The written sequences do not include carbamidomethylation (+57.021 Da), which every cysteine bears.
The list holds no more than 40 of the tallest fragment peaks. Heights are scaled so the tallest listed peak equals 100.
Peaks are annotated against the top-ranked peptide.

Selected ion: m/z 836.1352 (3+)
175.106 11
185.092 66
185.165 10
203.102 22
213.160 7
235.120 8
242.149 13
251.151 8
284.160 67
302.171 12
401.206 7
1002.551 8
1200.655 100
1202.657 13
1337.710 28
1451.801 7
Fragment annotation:
a2	175.106
b2-H2O	185.092
internal VL-CO	185.165
b2	203.102
internal VL	213.160
internal HP	235.120
internal LQ	242.149
internal LH	251.151
b3-H2O	284.160
b3	302.171
y10	1002.551
y12	1200.655
y13	1337.710
First choice: TTVLQLADTLLHPTSGVVSVLGER - tentative
Neutral mass: 2505.384 Da

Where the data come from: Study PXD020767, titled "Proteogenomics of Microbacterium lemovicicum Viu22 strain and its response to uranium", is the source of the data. Derived from Microbacterium sp. LEw-1055. Experimental condition: strain: Viu22. Digestion protease: trypsin. Spectrometer: Q Exactive HF.